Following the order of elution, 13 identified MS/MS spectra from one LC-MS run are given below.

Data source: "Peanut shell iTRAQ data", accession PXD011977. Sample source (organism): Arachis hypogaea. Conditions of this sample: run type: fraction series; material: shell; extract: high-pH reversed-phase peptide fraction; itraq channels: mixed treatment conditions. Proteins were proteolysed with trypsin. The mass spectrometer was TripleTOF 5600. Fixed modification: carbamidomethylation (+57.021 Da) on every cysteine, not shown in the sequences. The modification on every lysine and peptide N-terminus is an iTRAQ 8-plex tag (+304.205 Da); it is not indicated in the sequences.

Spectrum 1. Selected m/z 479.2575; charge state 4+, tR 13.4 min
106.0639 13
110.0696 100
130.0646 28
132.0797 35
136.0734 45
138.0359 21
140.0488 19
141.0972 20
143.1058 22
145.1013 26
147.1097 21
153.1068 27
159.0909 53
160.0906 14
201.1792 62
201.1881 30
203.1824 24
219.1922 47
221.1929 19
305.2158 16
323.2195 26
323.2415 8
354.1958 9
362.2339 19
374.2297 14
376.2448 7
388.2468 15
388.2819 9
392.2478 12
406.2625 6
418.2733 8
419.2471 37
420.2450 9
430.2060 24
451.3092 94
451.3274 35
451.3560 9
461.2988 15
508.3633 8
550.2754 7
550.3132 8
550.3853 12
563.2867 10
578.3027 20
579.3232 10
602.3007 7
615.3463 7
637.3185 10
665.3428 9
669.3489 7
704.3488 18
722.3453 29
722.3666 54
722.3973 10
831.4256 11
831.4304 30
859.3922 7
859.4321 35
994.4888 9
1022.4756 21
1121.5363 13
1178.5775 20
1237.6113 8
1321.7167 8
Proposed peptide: SADSGHYVGWVK (90%)
Calculated monoisotopic mass: 1913.0257 Da; Precursor error: -12.9 ppm; Matched intensity: 40%; Neutral mass: 1913.001 Da; Order not shown by the fragments: A2-D3
Peak identities:
451.3092: y1
550.3853: y2
392.2478: b1
578.3027: b3
665.3428: b4
722.3666: b5
859.4321: b6
430.2060: b6++
1022.4756: b7
1121.5363: b8
1178.5775: b9
704.3488: b5-H2O
550.3132: a3
831.4256: a6
994.4888: a7
110.0696: immonium H
136.0734: immonium Y
159.0909: immonium W

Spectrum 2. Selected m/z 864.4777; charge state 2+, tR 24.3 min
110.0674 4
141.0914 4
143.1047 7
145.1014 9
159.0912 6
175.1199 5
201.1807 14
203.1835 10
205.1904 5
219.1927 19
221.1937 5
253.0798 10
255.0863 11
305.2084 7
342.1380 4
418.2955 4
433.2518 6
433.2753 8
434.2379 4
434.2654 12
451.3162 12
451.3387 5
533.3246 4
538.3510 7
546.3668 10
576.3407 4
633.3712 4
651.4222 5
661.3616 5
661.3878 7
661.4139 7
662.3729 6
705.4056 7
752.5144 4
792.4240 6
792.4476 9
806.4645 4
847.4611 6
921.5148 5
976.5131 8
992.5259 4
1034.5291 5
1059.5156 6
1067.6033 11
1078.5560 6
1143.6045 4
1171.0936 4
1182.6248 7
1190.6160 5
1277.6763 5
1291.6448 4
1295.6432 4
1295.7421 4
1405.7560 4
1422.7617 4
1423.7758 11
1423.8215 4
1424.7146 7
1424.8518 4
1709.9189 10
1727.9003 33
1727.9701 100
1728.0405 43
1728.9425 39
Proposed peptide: QIDWETLSK (90%)
Calculated monoisotopic mass: 1726.9715 Da; Precursor error: -17.7 ppm; Matched intensity: 31%; Neutral mass: 1726.941 Da; Order not shown by the fragments: none
Peak identities:
451.3162: y1
538.3510: y2
651.4222: y3
1067.6033: y6
1182.6248: y7
433.2753: b1
661.3878: b3
847.4611: b4
976.5131: b5
1190.6160: b7
1277.6763: b8
1727.9701: p
159.0912: immonium W

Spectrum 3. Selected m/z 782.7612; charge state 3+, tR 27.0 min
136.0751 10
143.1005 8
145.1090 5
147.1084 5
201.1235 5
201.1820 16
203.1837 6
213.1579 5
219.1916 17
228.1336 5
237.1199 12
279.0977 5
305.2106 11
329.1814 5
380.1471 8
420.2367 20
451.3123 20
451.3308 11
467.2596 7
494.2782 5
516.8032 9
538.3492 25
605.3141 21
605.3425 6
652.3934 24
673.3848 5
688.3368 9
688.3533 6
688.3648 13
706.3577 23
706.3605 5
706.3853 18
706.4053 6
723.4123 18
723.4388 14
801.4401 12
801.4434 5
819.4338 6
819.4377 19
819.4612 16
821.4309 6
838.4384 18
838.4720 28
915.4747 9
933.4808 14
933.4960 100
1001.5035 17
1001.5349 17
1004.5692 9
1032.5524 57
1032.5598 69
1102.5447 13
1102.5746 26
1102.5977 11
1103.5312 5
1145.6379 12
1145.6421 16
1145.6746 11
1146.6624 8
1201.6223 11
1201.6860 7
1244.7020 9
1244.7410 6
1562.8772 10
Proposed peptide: DGQTLNVLVTYDANSK (99%)
Calculated monoisotopic mass: 2345.2688 Da; Precursor error: -3.0 ppm; Matched intensity: 56%; Neutral mass: 2345.262 Da; Order not shown by the fragments: G2-Q3
Peak identities:
451.3123: y1
538.3492: y2
652.3934: y3
723.4388: y4
838.4720: y5
1001.5349: y6
1102.5746: y7
1201.6223: y8
420.2367: b1
605.3141: b3
706.3605: b4
819.4612: b5
933.4960: b6
1032.5598: b7
1145.6421: b8
1244.7020: b9
706.4053: y4-NH3
821.4309: y5-NH3
688.3533: b4-H2O
801.4401: b5-H2O
915.4747: b6-H2O
1004.5692: a7
201.1235: VT internal
213.1579: VL internal
228.1336: LN internal
279.0977: YD internal
329.1814: TLN internal
380.1471: TYD internal
136.0751: immonium Y
305.2106: whole tag

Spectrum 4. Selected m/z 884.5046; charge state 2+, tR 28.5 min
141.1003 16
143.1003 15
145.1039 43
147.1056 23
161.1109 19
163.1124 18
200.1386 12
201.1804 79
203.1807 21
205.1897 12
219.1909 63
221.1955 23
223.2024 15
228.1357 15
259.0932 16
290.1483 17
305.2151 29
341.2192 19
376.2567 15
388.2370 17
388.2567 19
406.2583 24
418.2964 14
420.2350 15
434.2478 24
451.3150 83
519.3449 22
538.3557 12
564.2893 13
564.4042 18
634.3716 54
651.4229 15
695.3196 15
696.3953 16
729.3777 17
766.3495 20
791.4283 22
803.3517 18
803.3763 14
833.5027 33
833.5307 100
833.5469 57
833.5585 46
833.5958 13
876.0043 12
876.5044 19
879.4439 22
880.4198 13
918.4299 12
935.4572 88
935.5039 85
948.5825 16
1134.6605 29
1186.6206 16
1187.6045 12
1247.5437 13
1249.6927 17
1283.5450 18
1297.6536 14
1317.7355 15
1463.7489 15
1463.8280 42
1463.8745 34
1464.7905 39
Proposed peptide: TLDWDPATLK (99%)
Calculated monoisotopic mass: 1767.0028 Da; Precursor error: -4.6 ppm; Matched intensity: 23%; Neutral mass: 1766.995 Da; Order not shown by the fragments: P6-T8
Peak identities:
451.3150: y1
564.4042: y2
833.5469: y5
948.5825: y6
1134.6605: y7
1249.6927: y8
406.2583: b1
519.3449: b2
634.3716: b3
1186.6206: b8-H2O
876.0043: p-NH3++
305.2151: whole tag
876.5044: p-NH3++ isotope

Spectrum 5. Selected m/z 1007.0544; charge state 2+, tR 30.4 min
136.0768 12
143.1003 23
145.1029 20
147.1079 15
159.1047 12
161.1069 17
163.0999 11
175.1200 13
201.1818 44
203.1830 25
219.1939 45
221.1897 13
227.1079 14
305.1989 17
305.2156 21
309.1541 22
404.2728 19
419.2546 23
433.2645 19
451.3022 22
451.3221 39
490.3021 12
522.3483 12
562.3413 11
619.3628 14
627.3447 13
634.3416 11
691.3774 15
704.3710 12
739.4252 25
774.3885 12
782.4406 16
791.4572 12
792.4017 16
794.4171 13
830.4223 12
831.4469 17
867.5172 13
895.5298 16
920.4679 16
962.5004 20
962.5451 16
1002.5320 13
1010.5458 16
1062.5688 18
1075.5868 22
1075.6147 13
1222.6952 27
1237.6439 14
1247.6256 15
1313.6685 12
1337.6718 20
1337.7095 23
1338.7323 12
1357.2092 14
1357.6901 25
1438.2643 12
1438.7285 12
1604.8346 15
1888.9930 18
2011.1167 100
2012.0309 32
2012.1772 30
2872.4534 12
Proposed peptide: GSLGYLDPEYYK (90%)
Calculated monoisotopic mass: 2012.0716 Da; Precursor error: +11.2 ppm; Matched intensity: 13%; Neutral mass: 2012.094 Da; Order not shown by the fragments: G1-L3, P8-Y11
Peak identities:
451.3221: y1
562.3413: b3
619.3628: b4
782.4406: b5
895.5298: b6
1010.5458: b7
774.3885: y10-NH3++
136.0768: immonium Y
305.2156: whole tag

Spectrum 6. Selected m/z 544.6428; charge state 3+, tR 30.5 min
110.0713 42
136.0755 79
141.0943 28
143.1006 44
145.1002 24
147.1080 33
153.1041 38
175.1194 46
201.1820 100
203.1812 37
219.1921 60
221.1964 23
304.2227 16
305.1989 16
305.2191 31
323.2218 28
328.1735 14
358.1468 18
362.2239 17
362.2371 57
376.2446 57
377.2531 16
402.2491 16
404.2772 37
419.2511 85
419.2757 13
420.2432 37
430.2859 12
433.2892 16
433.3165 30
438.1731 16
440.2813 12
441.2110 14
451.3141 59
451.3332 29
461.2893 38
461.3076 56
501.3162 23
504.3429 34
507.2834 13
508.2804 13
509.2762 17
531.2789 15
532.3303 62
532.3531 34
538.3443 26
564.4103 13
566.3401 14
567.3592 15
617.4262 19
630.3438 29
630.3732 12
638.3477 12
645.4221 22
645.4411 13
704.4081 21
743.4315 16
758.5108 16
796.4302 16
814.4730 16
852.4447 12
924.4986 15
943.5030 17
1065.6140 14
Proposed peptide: GVPMEAIVEQVR (90%)
Calculated monoisotopic mass: 1630.9019 Da; Precursor error: +2.8 ppm; Matched intensity: 13%; Neutral mass: 1630.907 Da; Order not shown by the fragments: P3-M4, I7-V8, Q10-V11
Peak identities:
175.1194: y1
402.2491: y3
531.2789: y4
743.4315: y6
814.4730: y7
943.5030: y8
362.2371: b1
461.3076: b2

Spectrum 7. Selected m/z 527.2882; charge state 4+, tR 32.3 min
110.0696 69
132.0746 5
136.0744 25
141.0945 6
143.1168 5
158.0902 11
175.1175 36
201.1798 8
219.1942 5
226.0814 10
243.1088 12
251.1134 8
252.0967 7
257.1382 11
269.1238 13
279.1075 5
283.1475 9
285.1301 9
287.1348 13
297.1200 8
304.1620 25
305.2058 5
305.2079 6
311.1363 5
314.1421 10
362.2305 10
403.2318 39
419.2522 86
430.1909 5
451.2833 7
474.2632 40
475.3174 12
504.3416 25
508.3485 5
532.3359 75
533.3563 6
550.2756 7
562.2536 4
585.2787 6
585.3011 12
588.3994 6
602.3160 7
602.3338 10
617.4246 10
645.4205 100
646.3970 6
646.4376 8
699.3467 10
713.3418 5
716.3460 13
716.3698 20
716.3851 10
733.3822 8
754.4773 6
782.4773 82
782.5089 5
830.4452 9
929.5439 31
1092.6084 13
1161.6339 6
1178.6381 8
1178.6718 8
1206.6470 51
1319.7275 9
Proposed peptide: NIIHFYNLANQAVER (99%)
Calculated monoisotopic mass: 2105.1325 Da; Precursor error: -4.2 ppm; Matched intensity: 76%; Neutral mass: 2105.124 Da; Order not shown by the fragments: none
Peak identities:
175.1175: y1
304.1620: y2
403.2318: y3
474.2632: y4
602.3160: y5
716.3698: y6
419.2522: b1
532.3359: b2
645.4205: b3
782.4773: b4
929.5439: b5
1092.6084: b6
1206.6470: b7
1319.7275: b8
158.0902: y1-NH3
287.1348: y2-NH3
585.3011: y5-NH3
504.3416: a2
617.4246: a3
754.4773: a4
243.1088: NQ internal
257.1382: HF-CO internal
285.1301: HF internal
311.1363: FY internal
314.1421: ANQ internal
110.0696: immonium H
136.0744: immonium Y
305.2079: whole tag

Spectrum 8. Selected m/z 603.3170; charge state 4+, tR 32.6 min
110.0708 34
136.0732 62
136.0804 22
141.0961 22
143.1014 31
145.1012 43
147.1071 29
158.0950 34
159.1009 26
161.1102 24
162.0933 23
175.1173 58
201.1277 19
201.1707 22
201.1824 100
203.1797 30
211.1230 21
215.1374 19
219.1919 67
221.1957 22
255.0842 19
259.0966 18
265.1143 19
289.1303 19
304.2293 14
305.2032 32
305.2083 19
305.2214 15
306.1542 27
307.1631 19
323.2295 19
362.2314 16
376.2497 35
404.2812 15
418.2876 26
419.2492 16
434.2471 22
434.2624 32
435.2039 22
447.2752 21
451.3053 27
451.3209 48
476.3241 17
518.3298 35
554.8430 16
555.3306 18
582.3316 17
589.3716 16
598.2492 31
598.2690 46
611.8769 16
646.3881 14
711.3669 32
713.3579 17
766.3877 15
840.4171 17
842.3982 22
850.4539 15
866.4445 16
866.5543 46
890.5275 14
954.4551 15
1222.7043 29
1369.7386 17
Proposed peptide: EKLENFSNELYEMR (99%)
Calculated monoisotopic mass: 2409.2460 Da; Precursor error: -2.9 ppm; Matched intensity: 25%; Neutral mass: 2409.239 Da; Order not shown by the fragments: L3-E4, F6-E9
Peak identities:
175.1173: y1
306.1542: y2
435.2039: y3
598.2690: y4
434.2624: b1
866.5543: b2
554.8430: b4++
1222.7043: b5
611.8769: b5++
850.4539: b9++
158.0950: y1-NH3
289.1303: y2-NH3
136.0732: immonium Y

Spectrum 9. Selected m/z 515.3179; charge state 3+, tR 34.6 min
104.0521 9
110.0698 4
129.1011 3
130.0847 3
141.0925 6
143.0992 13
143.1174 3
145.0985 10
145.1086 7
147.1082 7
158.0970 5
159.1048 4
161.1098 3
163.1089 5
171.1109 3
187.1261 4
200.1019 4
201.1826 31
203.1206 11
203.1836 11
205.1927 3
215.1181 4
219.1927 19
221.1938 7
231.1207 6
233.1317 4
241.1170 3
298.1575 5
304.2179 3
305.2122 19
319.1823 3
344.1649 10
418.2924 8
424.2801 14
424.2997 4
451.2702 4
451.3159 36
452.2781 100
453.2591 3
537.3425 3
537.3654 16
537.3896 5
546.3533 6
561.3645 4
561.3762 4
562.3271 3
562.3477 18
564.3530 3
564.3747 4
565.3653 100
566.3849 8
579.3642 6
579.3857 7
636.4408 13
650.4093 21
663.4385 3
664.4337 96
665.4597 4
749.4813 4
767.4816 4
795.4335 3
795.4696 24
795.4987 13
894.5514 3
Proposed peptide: FLVMVAQK (99%)
Calculated monoisotopic mass: 1542.9417 Da; Precursor error: -6.4 ppm; Matched intensity: 64%; Neutral mass: 1542.932 Da; Order not shown by the fragments: none
Peak identities:
451.3159: y1
579.3857: y2
650.4093: y3
749.4813: y4
452.2781: b1
565.3653: b2
664.4337: b3
795.4696: b4
894.5514: b5
561.3645: y2-H2O
562.3477: y2-NH3
424.2801: a1
537.3654: a2
636.4408: a3
767.4816: a4
143.1174: VA-CO internal
171.1109: VA internal
200.1019: AQ internal
104.0521: immonium M
305.2122: whole tag

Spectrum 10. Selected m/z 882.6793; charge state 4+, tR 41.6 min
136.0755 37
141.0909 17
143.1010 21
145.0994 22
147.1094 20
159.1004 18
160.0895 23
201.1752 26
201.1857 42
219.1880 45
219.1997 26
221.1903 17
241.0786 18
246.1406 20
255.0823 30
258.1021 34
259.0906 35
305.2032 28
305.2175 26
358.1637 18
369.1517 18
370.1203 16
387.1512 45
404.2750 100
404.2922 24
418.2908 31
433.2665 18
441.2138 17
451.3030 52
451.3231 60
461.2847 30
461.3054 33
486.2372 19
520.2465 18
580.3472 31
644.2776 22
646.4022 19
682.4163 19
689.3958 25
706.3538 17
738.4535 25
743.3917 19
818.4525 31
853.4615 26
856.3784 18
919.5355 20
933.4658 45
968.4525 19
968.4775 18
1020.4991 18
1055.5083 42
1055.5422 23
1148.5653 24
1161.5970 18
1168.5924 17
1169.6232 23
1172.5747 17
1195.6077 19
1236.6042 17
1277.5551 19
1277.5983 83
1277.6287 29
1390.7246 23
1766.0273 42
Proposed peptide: VGPMEDSQEIEEQVQEEVISDNGTEK (90%)
Calculated monoisotopic mass: 3526.7082 Da; Precursor error: -5.7 ppm; Matched intensity: 27%; Neutral mass: 3526.688 Da; Order not shown by the fragments: P3-M4, I10-E25
Peak identities:
451.3231: y1
404.2750: b1
461.3054: b2
689.3958: b4
818.4525: b5
933.4658: b6
1020.4991: b7
1148.5653: b8
1277.5983: b9
358.1637: EEV internal
387.1512: EEQ internal

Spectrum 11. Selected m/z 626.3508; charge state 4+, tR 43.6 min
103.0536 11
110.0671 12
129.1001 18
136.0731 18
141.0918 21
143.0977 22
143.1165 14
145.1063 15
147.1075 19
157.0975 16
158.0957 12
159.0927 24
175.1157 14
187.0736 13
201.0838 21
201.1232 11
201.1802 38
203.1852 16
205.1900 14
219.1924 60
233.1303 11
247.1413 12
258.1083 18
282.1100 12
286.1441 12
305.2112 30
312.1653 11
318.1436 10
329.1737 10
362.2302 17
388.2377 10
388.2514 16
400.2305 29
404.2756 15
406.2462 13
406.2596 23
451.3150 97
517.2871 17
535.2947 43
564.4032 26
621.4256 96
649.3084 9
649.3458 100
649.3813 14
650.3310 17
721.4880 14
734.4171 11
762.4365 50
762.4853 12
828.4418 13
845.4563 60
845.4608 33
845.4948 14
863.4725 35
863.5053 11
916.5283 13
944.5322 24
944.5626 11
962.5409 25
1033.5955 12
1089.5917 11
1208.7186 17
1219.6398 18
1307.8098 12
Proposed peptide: TENLTVAEGVESTFVGLK (99%)
Calculated monoisotopic mass: 2501.3838 Da; Precursor error: -3.9 ppm; Matched intensity: 47%; Neutral mass: 2501.374 Da; Order not shown by the fragments: E8-G9, V10-V15
Peak identities:
451.3150: y1
564.4032: y2
621.4256: y3
406.2596: b1
535.2947: b2
649.3458: b3
762.4365: b4
863.4725: b5
962.5409: b6
1033.5955: b7
1219.6398: b9
517.2871: b2-H2O
845.4608: b5-H2O
944.5322: b6-H2O
157.0975: GV internal
201.1232: TV internal
247.1413: FV internal
258.1083: AEG internal
305.2112: whole tag

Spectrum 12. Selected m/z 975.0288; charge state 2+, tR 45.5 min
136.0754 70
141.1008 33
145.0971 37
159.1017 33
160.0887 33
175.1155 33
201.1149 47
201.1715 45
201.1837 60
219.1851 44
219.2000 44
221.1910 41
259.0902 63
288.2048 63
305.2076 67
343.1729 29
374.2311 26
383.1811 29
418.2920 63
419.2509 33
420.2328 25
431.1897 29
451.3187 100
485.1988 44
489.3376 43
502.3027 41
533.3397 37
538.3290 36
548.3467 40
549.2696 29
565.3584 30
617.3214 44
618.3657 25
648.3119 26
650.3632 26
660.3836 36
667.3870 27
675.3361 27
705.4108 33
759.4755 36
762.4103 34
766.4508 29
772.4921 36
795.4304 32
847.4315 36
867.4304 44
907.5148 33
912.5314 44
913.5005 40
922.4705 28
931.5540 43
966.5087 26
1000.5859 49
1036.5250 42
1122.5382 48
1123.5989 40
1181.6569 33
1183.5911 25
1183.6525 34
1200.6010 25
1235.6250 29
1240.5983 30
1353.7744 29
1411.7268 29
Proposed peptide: LAESMAEFVESK (99%)
Calculated monoisotopic mass: 1948.0437 Da; Precursor error: -0.3 ppm; Matched intensity: 19%; Neutral mass: 1948.043 Da; Order not shown by the fragments: M5-E7
Peak identities:
451.3187: y1
667.3870: y3
766.4508: y4
418.2920: b1
489.3376: b2
618.3657: b3
705.4108: b4
1036.5250: b7
1183.5911: b8
1411.7268: b10
650.3632: y3-NH3
966.5087: p-NH3++

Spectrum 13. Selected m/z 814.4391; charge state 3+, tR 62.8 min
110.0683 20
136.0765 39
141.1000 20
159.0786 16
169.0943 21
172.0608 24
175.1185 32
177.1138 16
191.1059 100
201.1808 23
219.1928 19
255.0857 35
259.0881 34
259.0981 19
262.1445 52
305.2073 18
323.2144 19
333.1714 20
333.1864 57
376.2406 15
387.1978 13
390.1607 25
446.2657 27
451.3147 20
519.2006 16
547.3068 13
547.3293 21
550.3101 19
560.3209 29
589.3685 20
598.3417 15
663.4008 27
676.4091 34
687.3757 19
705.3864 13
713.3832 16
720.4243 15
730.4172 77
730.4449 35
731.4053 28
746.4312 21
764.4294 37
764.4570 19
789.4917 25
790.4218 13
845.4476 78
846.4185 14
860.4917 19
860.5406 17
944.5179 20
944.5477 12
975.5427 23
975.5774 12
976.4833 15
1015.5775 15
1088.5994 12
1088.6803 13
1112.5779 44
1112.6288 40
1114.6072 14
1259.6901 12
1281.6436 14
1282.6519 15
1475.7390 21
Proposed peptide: ASSLTPYEEALDALSSLITR (90%)
Calculated monoisotopic mass: 2440.3004 Da; Precursor error: -2.0 ppm; Matched intensity: 17%; Neutral mass: 2440.295 Da; Order not shown by the fragments: A1-S3, P6-E9, A10-L11, D12-A13, S16-T19
Peak identities:
175.1185: y1
589.3685: y5
676.4091: y6
789.4917: y7
975.5427: y9
550.3101: b3
663.4008: b4
764.4570: b5
1282.6519: b9
746.4312: b5-H2O
136.0765: immonium Y